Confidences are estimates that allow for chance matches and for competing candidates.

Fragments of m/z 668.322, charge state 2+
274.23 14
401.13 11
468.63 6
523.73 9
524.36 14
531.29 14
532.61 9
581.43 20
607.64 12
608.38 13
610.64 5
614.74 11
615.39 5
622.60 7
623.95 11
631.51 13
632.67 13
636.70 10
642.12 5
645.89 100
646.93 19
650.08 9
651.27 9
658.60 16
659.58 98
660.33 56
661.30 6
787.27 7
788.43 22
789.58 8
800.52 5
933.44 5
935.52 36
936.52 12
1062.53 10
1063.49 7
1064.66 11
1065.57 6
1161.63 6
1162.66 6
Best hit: C(+71.04)PEFKEQEVR
Chance of being right: 75%
Also possible: none of these, probability 25%
Precursor neutral mass: 1334.629 Da
Fragment ions:
274.23 14 y2
401.13 11 b3
468.63 6 ?
523.73 9 ?
524.36 14 ?
531.29 14 y4
532.61 9 ?
581.43 20 y9^2 or b9^2
607.64 12 ?
608.38 13 ?
610.64 5 ?
614.74 11 ?
615.39 5 ?
622.60 7 ?
623.95 11 ?
631.51 13 ?
632.67 13 ?
636.70 10 ?
642.12 5 ?
645.89 100 ?
646.93 19 ?
650.08 9 ?
651.27 9 ?
658.60 16 ?
659.58 98 p-H2O^2
660.33 56 y5
661.30 6 y5 13C
787.27 7 b6-H2O
788.43 22 y6
789.58 8 y6 13C
800.52 5 ?
933.44 5 b7
935.52 36 y7
936.52 12 y7 13C
1062.53 10 b8
1063.49 7 b8 13C
1064.66 11 y8
1065.57 6 y8 13C
1161.63 6 ?
1162.66 6 ?

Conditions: The origin of the sample is Staphylococcus aureus. Sample details: genotype: srtA deletion; treatment: albumin bait; extract: albumin pull-down. The protease used was trypsin. Note that the data were acquired on LTQ Orbitrap Elite with CID fragmentation. MS2 resolution: low (0.5 m/z tolerance).